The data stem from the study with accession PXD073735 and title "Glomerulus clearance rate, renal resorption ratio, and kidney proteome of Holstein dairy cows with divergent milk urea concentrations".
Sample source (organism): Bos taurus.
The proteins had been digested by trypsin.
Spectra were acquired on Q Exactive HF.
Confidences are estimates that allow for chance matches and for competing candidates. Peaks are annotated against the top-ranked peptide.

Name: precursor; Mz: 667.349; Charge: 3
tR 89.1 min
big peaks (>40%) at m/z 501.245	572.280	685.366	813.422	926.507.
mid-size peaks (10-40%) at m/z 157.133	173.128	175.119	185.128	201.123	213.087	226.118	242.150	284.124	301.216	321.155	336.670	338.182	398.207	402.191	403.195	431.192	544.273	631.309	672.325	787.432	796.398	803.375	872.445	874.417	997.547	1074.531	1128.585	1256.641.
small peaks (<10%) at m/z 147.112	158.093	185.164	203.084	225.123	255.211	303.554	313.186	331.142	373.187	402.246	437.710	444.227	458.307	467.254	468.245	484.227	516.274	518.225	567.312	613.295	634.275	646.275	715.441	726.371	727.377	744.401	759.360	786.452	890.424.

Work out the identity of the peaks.
175.119 [y1 +R], 338.182 [y2 +Y], 501.245 [y3 +Y], 572.280 [y4 +A], 685.366 [y5 +L], 813.422 [y6 +Q], 926.507 [y7 +L], 997.547 [y8 +A], 1128.585 [y9 +M], 1256.641 [y10 +Q], 201.123 [b2 +LS], 631.309 [b6], 872.445 [b8 +IQ], 1074.531 [b10 +MA], 158.093 [y1-NH3], 321.155 [y2-NH3], 796.398 [y6-NH3], 613.295 [b6-H2O], 173.128 [a2], 157.133 [internal AL-CO], 185.128 [internal AL], 203.084 [internal MA], 213.087 [internal PD], 242.150 [internal IQ], 284.124 [internal PDA], 313.186 [internal ALQ], 331.142 [internal QMA], 373.187 [internal IQM], 431.192 [internal PDAF], 444.227 [internal IQMA], 544.273 [internal PDAFI]

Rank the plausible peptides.
LSPDAFIQMALQLAYYR
Assignment confidence: very strong

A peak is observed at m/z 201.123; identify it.
At m/z 201.123 the ion is b2, which denotes the first 2 residues (LS), charge 1+.

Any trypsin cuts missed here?
No.

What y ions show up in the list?
y1, y2, y3, y4, y5, y6, y7, y8, y9 and y10.